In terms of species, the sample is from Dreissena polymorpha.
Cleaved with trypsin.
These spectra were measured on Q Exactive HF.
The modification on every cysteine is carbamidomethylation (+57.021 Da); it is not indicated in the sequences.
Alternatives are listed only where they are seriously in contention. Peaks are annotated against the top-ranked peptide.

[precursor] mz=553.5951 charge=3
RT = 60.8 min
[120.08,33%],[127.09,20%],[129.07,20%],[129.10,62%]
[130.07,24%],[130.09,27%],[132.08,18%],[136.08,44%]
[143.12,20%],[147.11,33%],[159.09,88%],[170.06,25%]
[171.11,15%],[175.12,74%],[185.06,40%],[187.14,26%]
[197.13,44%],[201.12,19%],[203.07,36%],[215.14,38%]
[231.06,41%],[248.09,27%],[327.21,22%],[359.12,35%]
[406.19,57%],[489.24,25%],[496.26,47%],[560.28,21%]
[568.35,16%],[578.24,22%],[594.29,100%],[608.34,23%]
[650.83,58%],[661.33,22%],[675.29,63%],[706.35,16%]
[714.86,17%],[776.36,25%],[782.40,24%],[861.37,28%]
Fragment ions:
- y1 +R, 175.12
- y3 +CA, 406.19
- y5 +GD, 578.24
- y6 +P, 675.29
- y7 +W, 861.37
- y10(2+) +GLR, 594.29
- y11(2+) +L, 650.83
- y12(2+) +Q, 714.86
- b2 +DD, 231.06
- b3 +Q, 359.12
- y12-17(2+), 706.35
- a2, 203.07
- internal LG-28, 143.12
- internal LG, 171.11
- internal GLR, 327.21
- imm(W), 159.09
Top hit: DDQLGLRWPGDCAR
Certainty: 0.99
PTMs: only the fixed ones
Molecular formula: C69H107N23O23S
Calculated monoisotopic mass: 1657.7631 Da
Error: +0.2 ppm
Explained intensity: 50%
Backbone bonds with an ion: 8 of 13
Organism: Dreissena polymorpha
Termini: one end was not made by the enzyme